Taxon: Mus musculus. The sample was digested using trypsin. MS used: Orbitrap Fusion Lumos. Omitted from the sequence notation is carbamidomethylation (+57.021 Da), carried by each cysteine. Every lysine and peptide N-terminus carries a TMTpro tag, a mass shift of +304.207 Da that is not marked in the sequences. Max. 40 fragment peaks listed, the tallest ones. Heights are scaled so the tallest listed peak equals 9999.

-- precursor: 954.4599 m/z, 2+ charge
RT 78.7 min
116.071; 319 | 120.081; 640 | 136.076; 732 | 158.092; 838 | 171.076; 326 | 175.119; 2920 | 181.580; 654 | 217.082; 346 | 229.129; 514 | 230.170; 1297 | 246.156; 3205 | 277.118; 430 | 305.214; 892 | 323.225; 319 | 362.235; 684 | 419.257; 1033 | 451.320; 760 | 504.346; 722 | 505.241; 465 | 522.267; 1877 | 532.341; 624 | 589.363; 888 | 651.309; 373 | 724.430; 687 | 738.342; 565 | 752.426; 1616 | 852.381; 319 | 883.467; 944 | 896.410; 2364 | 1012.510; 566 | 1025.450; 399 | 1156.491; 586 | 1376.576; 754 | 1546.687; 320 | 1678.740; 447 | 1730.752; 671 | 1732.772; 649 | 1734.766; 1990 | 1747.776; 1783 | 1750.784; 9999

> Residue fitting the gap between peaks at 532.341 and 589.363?
A residue mass of 57.021, that of glycine (G), matches the observed gap of 57.022.

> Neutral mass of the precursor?
1906.905 Da. Working: subtract the proton mass 1.00728 from the m/z, then multiply by 2.

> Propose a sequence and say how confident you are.
GGLGYMEGTSEFEAR (0.99)

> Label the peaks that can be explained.
120.081 imm. F
136.076 imm. Y
158.092 y1-NH3+
175.119 y1+
217.082 int(SE)
229.129 y2-NH3+
246.156 y2+
277.118 int(EF)
305.214 tag ion
362.235 b1+
419.257 b2+
504.346 a3+
505.241 y4-NH3+
522.267 y4+
532.341 b3+
589.363 b4+
651.309 y5+
724.430 a5+
738.342 y6+
752.426 b5+
883.467 b6+
896.410 y8+
1012.510 b7+
1025.450 y9+
1156.491 y10+
1376.576 y12+
1546.687 y14+

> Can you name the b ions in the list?
b1, b2, b3, b4, b5, b6 and b7.

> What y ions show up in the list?
y1, y2, y4, y5, y6, y8, y9, y10, y12 and y14.

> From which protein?
Tyrosine-protein kinase BAZ1B (Baz1b, Q9Z277), residues 1069 to 1083.

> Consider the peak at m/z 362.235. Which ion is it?
The signal at m/z 362.235 corresponds to b1+, namely the first residue (G), charge 1+.